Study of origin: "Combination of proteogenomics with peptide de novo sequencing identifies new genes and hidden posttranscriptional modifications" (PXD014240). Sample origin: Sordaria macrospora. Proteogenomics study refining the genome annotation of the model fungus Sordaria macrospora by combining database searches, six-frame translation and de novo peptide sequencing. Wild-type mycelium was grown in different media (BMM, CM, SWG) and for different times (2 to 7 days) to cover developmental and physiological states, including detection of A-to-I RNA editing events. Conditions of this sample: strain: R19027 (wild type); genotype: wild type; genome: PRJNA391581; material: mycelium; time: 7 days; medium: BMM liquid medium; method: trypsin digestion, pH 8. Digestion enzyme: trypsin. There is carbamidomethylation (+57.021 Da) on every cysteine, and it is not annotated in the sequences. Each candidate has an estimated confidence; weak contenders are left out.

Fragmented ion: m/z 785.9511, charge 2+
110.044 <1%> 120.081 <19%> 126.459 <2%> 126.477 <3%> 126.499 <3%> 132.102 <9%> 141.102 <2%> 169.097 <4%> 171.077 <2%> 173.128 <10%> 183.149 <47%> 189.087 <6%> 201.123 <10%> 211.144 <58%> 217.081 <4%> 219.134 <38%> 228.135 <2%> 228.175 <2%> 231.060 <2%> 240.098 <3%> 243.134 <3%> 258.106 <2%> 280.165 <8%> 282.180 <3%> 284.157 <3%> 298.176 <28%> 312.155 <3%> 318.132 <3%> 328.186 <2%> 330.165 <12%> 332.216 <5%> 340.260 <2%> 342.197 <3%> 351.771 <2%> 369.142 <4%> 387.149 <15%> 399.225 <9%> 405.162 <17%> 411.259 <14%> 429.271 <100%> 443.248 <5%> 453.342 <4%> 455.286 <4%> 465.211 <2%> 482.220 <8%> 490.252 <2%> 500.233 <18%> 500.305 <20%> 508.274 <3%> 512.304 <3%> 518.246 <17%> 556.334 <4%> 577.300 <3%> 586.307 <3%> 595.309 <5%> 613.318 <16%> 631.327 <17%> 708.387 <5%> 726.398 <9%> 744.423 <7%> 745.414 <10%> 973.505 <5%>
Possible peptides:
1. STSEILLLDVAPLSL | 99%
PTMs: none; Molecular formula: C71H123N15O24; Share of listed intensity explained: 83%; Bonds covered: 10 of 14; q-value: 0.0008; From protein: Heat shock protein 70 (SMACR_08900, A0A8S8ZGZ7); Location: 386-400; Organism: Sordaria macrospora; Neutral mass: 1569.888 Da; Termini: one end was not made by the enzyme; Stretches of unproven order: S1-T2, S3-E4, L8-V10
Peak identities: 132.102 is y1, 141.102 is internal-AP-CO, 169.097 is internal-AP, 171.077 is b2-H2O, 183.149 is internal-PL-CO, 189.087 is b2, 201.123 is y2-H2O, 211.144 is internal-PL, 217.081 is internal-SE, 219.134 is y2, 243.134 is internal-EI, 258.106 is b3-H2O, 280.165 is internal-PLS-H2O, 282.180 is internal-APL, 298.176 is internal-PLS, 312.155 is internal-SEI-H2O, 318.132 is internal-TSE, 328.186 is internal-LDV, 330.165 is internal-SEI, 332.216 is y3, 340.260 is internal-ILL, 387.149 is b4-H2O, 399.225 is internal-LDVA, 405.162 is b4, 411.259 is y4-H2O, 429.271 is y4, 443.248 is internal-SEIL, 453.342 is internal-ILLL, 455.286 is internal-LLLD, 490.252 is a5, 500.233 is b5-H2O, 500.305 is y5, 518.246 is b5, 613.318 is b6-H2O, 631.327 is b6, 726.398 is b7-H2O, 744.423 is b7